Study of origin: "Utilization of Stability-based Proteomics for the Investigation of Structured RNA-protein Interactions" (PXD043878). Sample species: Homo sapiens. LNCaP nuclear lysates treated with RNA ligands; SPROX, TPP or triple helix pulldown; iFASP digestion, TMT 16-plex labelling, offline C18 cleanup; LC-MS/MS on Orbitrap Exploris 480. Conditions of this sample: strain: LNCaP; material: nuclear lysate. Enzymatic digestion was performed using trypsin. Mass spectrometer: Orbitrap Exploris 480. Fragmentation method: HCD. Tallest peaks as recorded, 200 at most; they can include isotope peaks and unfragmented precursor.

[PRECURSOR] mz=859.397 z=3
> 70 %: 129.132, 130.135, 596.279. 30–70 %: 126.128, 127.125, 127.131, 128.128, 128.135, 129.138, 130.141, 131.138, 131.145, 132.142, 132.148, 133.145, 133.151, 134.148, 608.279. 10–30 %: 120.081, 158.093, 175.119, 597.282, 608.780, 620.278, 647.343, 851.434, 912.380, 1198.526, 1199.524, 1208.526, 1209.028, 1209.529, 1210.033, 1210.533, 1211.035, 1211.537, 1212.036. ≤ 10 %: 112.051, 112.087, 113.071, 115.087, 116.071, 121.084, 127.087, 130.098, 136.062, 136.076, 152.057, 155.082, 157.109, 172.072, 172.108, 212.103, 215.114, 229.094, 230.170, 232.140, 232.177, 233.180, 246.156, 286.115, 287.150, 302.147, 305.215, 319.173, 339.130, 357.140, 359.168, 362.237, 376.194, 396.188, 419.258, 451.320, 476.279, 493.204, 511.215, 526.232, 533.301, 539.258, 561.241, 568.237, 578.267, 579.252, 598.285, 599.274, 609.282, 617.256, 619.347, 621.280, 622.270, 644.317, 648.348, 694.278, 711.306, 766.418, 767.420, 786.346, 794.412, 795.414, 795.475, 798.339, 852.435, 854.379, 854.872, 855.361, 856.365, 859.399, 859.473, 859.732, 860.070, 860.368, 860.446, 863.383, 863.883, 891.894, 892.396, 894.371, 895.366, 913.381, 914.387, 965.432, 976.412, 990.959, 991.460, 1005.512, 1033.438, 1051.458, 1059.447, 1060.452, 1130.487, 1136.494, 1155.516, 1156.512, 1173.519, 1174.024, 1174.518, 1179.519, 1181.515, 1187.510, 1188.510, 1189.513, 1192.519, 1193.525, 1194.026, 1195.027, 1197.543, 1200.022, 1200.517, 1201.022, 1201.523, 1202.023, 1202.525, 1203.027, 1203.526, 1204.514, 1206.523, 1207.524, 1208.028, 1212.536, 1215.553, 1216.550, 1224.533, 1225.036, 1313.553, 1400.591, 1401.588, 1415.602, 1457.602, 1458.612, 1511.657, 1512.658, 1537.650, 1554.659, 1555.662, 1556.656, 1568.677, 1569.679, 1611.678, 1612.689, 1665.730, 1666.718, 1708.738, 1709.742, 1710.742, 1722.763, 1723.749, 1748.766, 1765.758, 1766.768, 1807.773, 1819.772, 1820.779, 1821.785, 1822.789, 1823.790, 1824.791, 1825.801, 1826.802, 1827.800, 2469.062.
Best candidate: [+304.2071]-GGGGNFGPGPGSN[+0.9840]FRGGSDGYGSGR (confidence 99%)
Modified residues: a TMTpro tag on the N-terminus and deamidation on N13
Formula: C102[13C]7H159N33[15N]2O38
Monoisotopic mass: 2575.1761 Da
Cleavages seen: 19 of 24
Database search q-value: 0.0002
Protein's organism: Homo sapiens
Observed mass: 2575.169 Da
Order taken from the database: P8-G9, P10-N13, F14-R15
Peak assignments: 175.119 y1, 232.140 y2, 319.173 y3, 376.194 y4, 539.258 y5, 596.279 y6, 711.306 y7, 798.339 y8, 855.361 y9, 912.380 y10, 1215.553 y12, 608.279 y12^2+, 786.346 y16^2+, 863.383 y18^2+, 891.894 y19^2+, 965.432 y20^2+, 362.237 b1, 419.258 b2, 476.279 b3, 533.301 b4, 647.343 b5, 794.412 b6, 851.434 b7, 1005.512 b9, 990.959 b19^2+, 157.109 y1-18, 158.093 y1-17, 215.114 y2-17, 302.147 y3-17, 359.168 y4-17, 578.267 y6-18, 579.252 y6-17, 694.278 y7-17, 894.371 y10-18, 1051.458 y11-17, 526.232 y11-17^2+, 1197.543 y12-18, 1198.526 y12-17, 599.274 y12-18^2+, 1313.553 y13-17, 1400.591 y14-17, 1457.602 y15-17, 1554.659 y16-17, 1611.678 y17-17, 1708.738 y18-17, 854.379 y18-18^2+, 854.872 y18-17^2+, 1765.758 y19-17, 619.347 a5, 766.418 a6, 859.399 precursor^3+, 127.087 int(GP-28), 155.082 int(GP), 172.072 int(GN), 212.103 int(GPG), 229.094 int(GGN), 286.115 int(GGGN), 357.140 int(PGSN[+0.9840]), 396.188 int(PGPGS), 511.215 int(PGPGSN[+0.9840]), 112.087 Imm-R-17, 120.081 Imm-F, 136.076 Imm-Y, 305.215 tag ion, 126.128 tag reporter, 127.125 tag reporter, 127.131 tag reporter, 128.128 tag reporter, 128.135 tag reporter, 129.132 tag reporter, 129.138 tag reporter, 130.135 tag reporter, 130.141 tag reporter, 131.138 tag reporter, 131.145 tag reporter, 132.142 tag reporter, 132.148 tag reporter, 133.145 tag reporter, 133.151 tag reporter, 134.148 tag reporter, 121.084 Imm-F isotope, 597.282 y6 isotope, 598.285 y6 2nd isotope, 608.780 y12^2+ isotope, 609.282 y12^2+ 2nd isotope, 648.348 b5 isotope, 767.420 a6 isotope, 795.414 b6 isotope, 852.435 b7 isotope, 856.365 y9 isotope, 863.883 y18^2+ isotope, 892.396 y19^2+ isotope, 913.381 y10 isotope, 914.387 y10 2nd isotope, 991.460 b19^2+ isotope, 1199.524 y12-17 isotope, 1200.517 y12-17 2nd isotope, 1201.523 y12-17 3rd isotope, 1216.550 y12 isotope, 1401.588 y14-17 isotope, 1458.612 y15-17 isotope, 1555.662 y16-17 isotope, 1556.656 y16-17 2nd isotope, 1612.689 y17-17 isotope, 1709.742 y18-17 isotope, 1710.742 y18-17 2nd isotope, 1766.768 y19-17 isotope